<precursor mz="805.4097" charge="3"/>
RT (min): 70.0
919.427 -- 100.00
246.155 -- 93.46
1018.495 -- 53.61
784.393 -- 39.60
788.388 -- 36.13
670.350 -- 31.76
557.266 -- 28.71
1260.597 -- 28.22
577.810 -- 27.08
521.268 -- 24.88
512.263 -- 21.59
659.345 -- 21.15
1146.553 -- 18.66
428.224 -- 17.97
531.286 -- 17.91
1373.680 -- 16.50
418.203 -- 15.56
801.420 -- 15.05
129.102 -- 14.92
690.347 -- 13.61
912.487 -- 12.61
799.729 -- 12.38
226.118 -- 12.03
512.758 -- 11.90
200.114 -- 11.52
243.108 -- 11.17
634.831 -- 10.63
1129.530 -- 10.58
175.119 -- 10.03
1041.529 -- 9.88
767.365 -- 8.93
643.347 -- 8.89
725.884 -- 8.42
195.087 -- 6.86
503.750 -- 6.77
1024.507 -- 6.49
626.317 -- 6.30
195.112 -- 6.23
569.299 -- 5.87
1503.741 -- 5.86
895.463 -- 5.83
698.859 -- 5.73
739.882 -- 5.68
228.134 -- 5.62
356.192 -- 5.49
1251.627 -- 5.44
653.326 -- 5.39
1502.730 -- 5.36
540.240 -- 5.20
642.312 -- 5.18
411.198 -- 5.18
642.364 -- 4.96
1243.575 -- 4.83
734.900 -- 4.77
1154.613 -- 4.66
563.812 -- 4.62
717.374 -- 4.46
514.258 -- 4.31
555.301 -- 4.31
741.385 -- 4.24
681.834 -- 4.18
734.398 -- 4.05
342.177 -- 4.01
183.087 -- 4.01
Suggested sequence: (+43.01)-RIDEINKELNQVMEQLGDAR (99%)
Mods: carbamylation on the N-terminus; Formula: C99H168N32O36S; Mass error: +2.2 ppm; Share of listed intensity explained: 87%; Protein match: Structural maintenance of chromosomes protein 1A (SMC1A, Q14683); Species: Homo sapiens; Precursor neutral mass: 2413.207 Da
Marked peaks:
919.427 -- 100.00 = y8
246.155 -- 93.46 = y2
1018.495 -- 53.61 = y9
784.393 -- 39.60 = b6
788.388 -- 36.13 = y7
670.350 -- 31.76 = b5
557.266 -- 28.71 = b4
1260.597 -- 28.22 = y11
577.810 -- 27.08 = b9^2
521.268 -- 24.88 = b8^2
512.263 -- 21.59 = b8-H2O^2
659.345 -- 21.15 = y6
1146.553 -- 18.66 = y10
428.224 -- 17.97 = b3
531.286 -- 17.91 = y5
1373.680 -- 16.50 = y12
418.203 -- 15.56 = y4
801.420 -- 15.05 = n/a
129.102 -- 14.92 = n/a
690.347 -- 13.61 = b11-NH3^2
912.487 -- 12.61 = b7
799.729 -- 12.38 = prec-NH3^3
226.118 -- 12.03 = n/a
512.758 -- 11.90 = b8-NH3^2
200.114 -- 11.52 = b1
243.108 -- 11.17 = internal-NQ
634.831 -- 10.63 = b10^2
1129.530 -- 10.58 = y10-NH3
175.119 -- 10.03 = y1
1041.529 -- 9.88 = b8
767.365 -- 8.93 = b6-NH3
643.347 -- 8.89 = n/a
725.884 -- 8.42 = n/a
195.087 -- 6.86 = n/a
503.750 -- 6.77 = n/a
1024.507 -- 6.49 = b8-NH3
626.317 -- 6.30 = b10-NH3^2
195.112 -- 6.23 = n/a
569.299 -- 5.87 = b9-NH3^2
1503.741 -- 5.86 = y13 iso1
895.463 -- 5.83 = b7-NH3
698.859 -- 5.73 = b11^2
739.882 -- 5.68 = b12-NH3^2
228.134 -- 5.62 = internal-IN
356.192 -- 5.49 = internal-LNQ
1251.627 -- 5.44 = b10-NH3
653.326 -- 5.39 = b5-NH3
1502.730 -- 5.36 = y13
540.240 -- 5.20 = b4-NH3
642.312 -- 5.18 = y6-NH3
411.198 -- 5.18 = b3-NH3
642.364 -- 4.96 = n/a
1243.575 -- 4.83 = y11-NH3
734.900 -- 4.77 = n/a
1154.613 -- 4.66 = b9
563.812 -- 4.62 = n/a
717.374 -- 4.46 = n/a
514.258 -- 4.31 = y5-NH3
555.301 -- 4.31 = n/a
741.385 -- 4.24 = n/a
681.834 -- 4.18 = n/a
734.398 -- 4.05 = n/a
342.177 -- 4.01 = internal-NQV
183.087 -- 4.01 = n/a

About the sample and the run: The sample was sourced from Homo sapiens. Conditions of this sample: clinical group: histologically normal; time: fetal; material: testis; extract: basic reversed-phase peptide fractionation; method: basic reversed-phase fractionation, LTQ Orbitrap Elite; fraction: 12. The proteins underwent trypsin digestion. Peptide fragmentation: HCD.